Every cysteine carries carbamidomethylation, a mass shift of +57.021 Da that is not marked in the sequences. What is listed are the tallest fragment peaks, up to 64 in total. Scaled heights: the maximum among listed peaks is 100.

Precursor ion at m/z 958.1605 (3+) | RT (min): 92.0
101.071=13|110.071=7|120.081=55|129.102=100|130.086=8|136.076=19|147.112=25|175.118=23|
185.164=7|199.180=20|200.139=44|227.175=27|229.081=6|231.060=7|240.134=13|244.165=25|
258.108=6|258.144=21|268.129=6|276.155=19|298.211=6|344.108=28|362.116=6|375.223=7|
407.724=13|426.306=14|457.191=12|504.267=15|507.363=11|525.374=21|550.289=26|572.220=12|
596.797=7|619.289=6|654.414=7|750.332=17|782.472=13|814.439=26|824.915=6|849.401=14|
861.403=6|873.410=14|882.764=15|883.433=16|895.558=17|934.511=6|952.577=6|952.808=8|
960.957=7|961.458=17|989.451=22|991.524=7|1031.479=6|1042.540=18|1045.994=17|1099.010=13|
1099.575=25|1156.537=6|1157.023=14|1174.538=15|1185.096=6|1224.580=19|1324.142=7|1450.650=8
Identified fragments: y(1)+ +K at 147.112, y(2)+ +E at 276.155, y(3)+ +V at 375.223, y(4)+ +E at 504.267, y(5)+ +D at 619.289, y(6)+ +M at 750.332, y(7)+ +V at 849.401, y(10)++ +SQK at 596.797, y(12)+ +EE at 1450.650, y(18)++ at 989.451, y(19)++ +L at 1045.994, y(21)++ +EQ at 1174.538, y(24)+++ +AKV at 882.764, b(2)+ +LL at 227.175, b(3)+ +A at 298.211, b(4)+ +K at 426.306, b(5)+ +V at 525.374, b(6)+ +E at 654.414, b(7)+ +Q at 782.472, b(8)+ +L at 895.558, b(9)+ +G at 952.577, b(22)++ at 1185.096, y(1)-H2O+ at 129.102, y(1)-NH3+ at 130.086, y(2)-H2O+ at 258.144, b(5)-H2O+ at 507.363, a(2)+ at 199.180, int GAE at 258.108, imm Q at 101.071
Sequences that fit:
  LLAKVEQLGAEGNVEESQKVMDEVEK (almost certain, 99%)
Calculated monoisotopic mass: 2871.4536 Da
Error: +2.1 ppm
Bonds covered: 17 of 25
Organism: Homo sapiens
Observed mass: 2871.460 Da
Order taken from the database: A10-V14, S17-K19

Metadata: The sample comes from Homo sapiens. Experimental condition: method: strong cation exchange fractionation; extract: strong cation exchange peptide fraction; fraction: SCX fraction 5. Protease for the digest: trypsin. Fragmentation = HCD.